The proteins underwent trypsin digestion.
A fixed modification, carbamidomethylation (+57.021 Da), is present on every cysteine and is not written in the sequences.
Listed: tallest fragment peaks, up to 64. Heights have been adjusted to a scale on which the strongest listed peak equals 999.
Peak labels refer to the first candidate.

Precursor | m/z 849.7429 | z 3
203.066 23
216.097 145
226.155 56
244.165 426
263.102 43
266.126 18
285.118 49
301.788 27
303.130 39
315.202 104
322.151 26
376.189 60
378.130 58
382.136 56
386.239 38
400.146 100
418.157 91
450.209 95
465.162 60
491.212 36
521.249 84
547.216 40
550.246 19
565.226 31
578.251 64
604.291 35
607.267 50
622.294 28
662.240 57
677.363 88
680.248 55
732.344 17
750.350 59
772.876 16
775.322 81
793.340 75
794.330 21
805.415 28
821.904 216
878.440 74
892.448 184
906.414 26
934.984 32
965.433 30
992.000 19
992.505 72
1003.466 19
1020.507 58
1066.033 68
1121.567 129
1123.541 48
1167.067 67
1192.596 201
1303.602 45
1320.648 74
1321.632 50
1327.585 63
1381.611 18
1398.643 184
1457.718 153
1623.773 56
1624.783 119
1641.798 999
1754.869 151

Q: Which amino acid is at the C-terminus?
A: Lysine [K].

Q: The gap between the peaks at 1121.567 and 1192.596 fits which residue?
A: Subtraction gives 71.029, which matches the residue mass of alanine (A) (71.037).

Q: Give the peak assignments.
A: int. SD at 203.066 | b3 at 216.097 | y2-H2O at 226.155 | y2 at 244.165 | int. DF at 263.102 | int. HQ at 266.126 | b4-H2O at 285.118 | b4 at 303.130 | y3 at 315.202 | int. PSH at 322.151 | int. FDL at 376.189 | int. DFD at 378.130 | y4 at 386.239 | b5-H2O at 400.146 | b5 at 418.157 | int. PSHQ at 450.209 | int. SDFD at 465.162 | int. DFDL at 491.212 | int. PSHQA at 521.249 | b6-H2O at 547.216 | b6 at 565.226 | int. PSHQAT at 622.294 | b7-H2O at 662.240 | y7 at 677.363 | b7 at 680.248 | y15²⁺ at 772.876 | b8-H2O at 775.322 | b8 at 793.340 | y8 at 805.415 | y9 at 892.448 | b9 at 906.414 | y19²⁺ at 992.000 | b10 at 1003.466 | y10 at 1020.507 | y11 at 1121.567 | y12 at 1192.596 | y13 at 1320.648 | y14 at 1457.718 | y16-H2O at 1623.773 | y16-NH3 at 1624.783 | y16 at 1641.798 | y17 at 1754.869

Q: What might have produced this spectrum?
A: SGASDFDLIPSHQATQSQGSFAAPK, 99%

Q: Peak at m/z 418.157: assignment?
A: The peak at m/z 418.157 is assigned to b5, which represents the first 5 residues (SGASD), charge 1+.

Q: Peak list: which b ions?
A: b3, b4, b5, b6, b7, b8, b9 and b10.

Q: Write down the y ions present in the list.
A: y2, y3, y4, y7, y8, y9, y10, y11, y12, y13, y14, y15, y16, y17 and y19.

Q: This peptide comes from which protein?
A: EDE1 protein (SMACR_08160, A0A8S8ZCT8), residues 1185 to 1209.